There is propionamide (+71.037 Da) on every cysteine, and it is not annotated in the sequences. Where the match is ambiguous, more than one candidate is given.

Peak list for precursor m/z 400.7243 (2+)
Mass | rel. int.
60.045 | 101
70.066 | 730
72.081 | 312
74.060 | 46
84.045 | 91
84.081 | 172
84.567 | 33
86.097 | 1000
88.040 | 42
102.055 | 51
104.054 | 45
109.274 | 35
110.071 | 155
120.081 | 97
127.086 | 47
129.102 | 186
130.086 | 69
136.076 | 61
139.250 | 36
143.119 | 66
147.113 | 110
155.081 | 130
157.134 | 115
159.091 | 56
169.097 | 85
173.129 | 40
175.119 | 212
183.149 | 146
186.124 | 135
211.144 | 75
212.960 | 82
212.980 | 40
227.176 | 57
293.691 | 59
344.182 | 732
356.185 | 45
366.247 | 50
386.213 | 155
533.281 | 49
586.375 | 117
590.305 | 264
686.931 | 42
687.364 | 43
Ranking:
#1 LPGFPNR (95%)
Mods: none
Chemical formula: C37H57N11O9
Explained intensity: 59%
Bonds covered: 5 of 6
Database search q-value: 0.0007
Protein's organism: Bos taurus
Neutral mass: 799.434 Da
Order not fixed by the main ion series: P5-N6
Peak identities: 70.066 is imm P, 86.097 is imm L/I, 120.081 is imm F, 127.086 is internal-PG-28, 155.081 is internal-PG, 175.119 is y1, 183.149 is a2, 211.144 is b2, 344.182 is y6^2, 386.213 is y3, 533.281 is y4, 590.305 is y5

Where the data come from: The material is from Bos taurus. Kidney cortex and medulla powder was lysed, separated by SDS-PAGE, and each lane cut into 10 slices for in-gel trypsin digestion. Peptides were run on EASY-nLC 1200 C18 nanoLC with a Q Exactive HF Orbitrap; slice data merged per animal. Sample conditions: strain: German Holstein; material: kidney cortex and medulla; medium: total mixed ration, 15% crude protein. The digestion used trypsin. The measurements were made on Q Exactive HF.